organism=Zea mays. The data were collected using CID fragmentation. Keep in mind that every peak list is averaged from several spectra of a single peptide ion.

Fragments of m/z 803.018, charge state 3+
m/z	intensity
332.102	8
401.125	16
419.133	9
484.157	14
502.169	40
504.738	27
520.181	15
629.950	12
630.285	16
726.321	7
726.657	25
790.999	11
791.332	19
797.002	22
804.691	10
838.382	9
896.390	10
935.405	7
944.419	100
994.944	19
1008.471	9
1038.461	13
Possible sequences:
  DDTSTPN[Deamidated]GTAHSVDPNEVAHADR: 60%
  another sequence or form: 40%
Annotation: y9 (1008.471); y9(2+) (504.738); y16(2+) (838.382); y18(2+) (944.419); y19(2+) (994.944); y20(2+) (1038.461); y21(3+) (726.321); b3 (332.102); b4 (419.133); b5 (520.181); y18-18(2+) (935.405); b4-18 (401.125); b5-18 (502.169); parent-18(3+) (797.002)